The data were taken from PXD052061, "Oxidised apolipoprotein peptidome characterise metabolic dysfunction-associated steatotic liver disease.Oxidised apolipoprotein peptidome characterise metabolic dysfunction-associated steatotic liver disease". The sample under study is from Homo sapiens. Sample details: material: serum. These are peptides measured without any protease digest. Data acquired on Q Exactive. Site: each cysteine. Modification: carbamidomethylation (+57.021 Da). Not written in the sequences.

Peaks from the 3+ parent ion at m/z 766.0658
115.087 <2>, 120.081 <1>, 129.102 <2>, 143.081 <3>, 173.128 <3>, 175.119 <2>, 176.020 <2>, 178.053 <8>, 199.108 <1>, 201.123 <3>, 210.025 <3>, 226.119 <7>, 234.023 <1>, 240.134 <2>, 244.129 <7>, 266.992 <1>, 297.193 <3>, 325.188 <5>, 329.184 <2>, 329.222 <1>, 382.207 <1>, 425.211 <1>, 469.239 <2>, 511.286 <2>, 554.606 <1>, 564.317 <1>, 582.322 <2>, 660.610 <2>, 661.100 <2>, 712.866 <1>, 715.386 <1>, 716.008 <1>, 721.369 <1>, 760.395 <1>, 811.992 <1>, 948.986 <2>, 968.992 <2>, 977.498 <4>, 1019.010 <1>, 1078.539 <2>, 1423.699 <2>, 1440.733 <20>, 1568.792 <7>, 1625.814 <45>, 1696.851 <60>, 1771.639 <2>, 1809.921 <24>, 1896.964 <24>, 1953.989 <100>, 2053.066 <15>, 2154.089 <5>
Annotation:
y1+ 175.119
y12+ 1440.733
y13+ 1568.792
y14+ 1625.814
y15+ 1696.851
y16+ 1809.921
y17+ 1896.964
y17++ 948.986
y18+ 1953.989
y18++ 977.498
y19+ 2053.066
y20+ 2154.089
b2+ 143.081
b3+ 244.129
y12-NH3+ 1423.699
y18-NH3++ 968.992
b3-H2O+ 226.119
b4-H2O+ 325.188
b5-H2O+ 382.207
b6-H2O+ 469.239
b7-H2O+ 582.322
a2+ 115.087
p-NH3+++ 760.395
internal TV-CO 173.128
internal TV 201.123
internal ATVG 329.184
Likeliest peptide: AATVGSLAGQPLQERAQAWGER
Match probability: 90%
Modifications: none; Calculated mass: 2295.1720 Da; Precursor mass error: +1.6 ppm; Explained intensity: 88%; Backbone bonds with an ion: 10 of 21; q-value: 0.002; From protein: Apolipoprotein E (APOE, P02649); Position in protein: 210-231; Order not shown by the fragments: P11-E21